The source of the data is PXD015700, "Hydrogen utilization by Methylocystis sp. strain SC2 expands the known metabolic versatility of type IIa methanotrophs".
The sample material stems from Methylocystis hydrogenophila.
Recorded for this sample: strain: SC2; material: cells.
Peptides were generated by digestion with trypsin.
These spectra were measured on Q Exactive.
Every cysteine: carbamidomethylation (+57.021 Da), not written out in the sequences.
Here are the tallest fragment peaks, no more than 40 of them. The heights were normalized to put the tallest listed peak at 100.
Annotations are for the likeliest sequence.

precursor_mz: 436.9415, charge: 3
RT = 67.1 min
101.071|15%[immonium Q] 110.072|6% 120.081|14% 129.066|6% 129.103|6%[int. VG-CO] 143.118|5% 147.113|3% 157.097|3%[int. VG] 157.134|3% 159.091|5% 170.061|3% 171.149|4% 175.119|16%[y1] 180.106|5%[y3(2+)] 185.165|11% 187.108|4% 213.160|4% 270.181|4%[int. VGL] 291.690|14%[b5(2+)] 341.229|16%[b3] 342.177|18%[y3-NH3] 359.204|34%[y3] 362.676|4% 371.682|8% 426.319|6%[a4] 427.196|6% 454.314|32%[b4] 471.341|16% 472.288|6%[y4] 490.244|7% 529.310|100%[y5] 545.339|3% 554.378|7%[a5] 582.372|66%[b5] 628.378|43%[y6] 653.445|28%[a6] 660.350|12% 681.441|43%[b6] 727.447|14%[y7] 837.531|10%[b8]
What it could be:
1. RLALQVVGLPSR: 0.99
Error: -0.8 ppm | From protein: Glycine--tRNA ligase beta subunit (glyS, A0A3G8M4K5) | Protein positions: 51-62 | Residues the ladder does not order: R1-A3, P10-S11